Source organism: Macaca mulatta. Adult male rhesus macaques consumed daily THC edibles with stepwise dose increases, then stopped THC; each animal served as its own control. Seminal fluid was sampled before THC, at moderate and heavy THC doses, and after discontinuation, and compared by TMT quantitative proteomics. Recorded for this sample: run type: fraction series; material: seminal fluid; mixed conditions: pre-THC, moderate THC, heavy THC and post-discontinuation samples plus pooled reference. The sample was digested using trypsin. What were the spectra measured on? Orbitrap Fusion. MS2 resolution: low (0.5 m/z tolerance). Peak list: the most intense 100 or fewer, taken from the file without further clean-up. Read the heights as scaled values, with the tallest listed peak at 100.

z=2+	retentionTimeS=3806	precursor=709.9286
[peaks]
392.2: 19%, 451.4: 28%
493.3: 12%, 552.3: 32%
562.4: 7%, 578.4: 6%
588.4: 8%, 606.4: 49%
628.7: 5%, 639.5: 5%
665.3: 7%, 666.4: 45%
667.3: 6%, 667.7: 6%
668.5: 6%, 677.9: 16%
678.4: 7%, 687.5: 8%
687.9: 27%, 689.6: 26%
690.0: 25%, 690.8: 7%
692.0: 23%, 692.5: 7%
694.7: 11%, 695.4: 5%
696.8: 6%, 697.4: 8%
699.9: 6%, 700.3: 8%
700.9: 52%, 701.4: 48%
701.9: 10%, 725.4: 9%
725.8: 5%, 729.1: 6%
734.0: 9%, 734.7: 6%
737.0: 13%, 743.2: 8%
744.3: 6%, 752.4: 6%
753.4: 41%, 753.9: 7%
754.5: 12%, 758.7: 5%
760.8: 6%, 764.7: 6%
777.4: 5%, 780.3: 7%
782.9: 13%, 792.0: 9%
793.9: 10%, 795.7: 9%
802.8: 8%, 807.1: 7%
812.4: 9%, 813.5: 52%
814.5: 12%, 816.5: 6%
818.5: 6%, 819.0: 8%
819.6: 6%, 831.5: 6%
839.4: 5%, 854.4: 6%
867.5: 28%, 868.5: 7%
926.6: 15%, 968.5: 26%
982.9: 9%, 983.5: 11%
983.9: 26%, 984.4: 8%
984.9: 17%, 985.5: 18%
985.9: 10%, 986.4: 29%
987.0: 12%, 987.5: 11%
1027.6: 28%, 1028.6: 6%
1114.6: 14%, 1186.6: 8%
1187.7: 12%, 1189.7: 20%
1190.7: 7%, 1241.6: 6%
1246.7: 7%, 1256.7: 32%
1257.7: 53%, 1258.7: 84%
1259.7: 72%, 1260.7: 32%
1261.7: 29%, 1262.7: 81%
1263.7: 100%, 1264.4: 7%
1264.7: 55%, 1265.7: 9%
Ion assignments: y1+ +K[TMTpro] = 451.4 | y2+ +T = 552.3 | y3+ +N = 666.4 | y4+ +F = 813.5 | y5+ +L = 926.6 | y6+ +T = 1027.6 | b1+ +[TMTpro]-S = 392.2 | b2+ +T = 493.3 | b3+ +L = 606.4 | b4+ +F = 753.4 | b5+ +N = 867.5 | b6+ +T = 968.5 | b3-H2O+ = 588.4 | a3+ = 578.4 | a4+ = 725.4 | p-H2O++ = 700.9 | y3+ isotope = 667.3 | y4+ isotope = 814.5 | b5+ isotope = 868.5 | y6+ isotope = 1028.6
Putative peptide: [TMTpro]-STLFNTK[TMTpro] - 99%
Mods: a TMTpro tag on the N-terminus and a TMTpro tag on K7
Formula: C52[13C]14H109N11[15N]4O18
Error: +0.0 ppm
Matched intensity: 27%
Bond coverage: 6 of 6
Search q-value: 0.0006
Source protein: Zona pellucida binding protein 2 (ZPBP2, F7HBH2)
Position in protein: 23-29
Organism: Macaca mulatta
Neutral mass: 1417.843 Da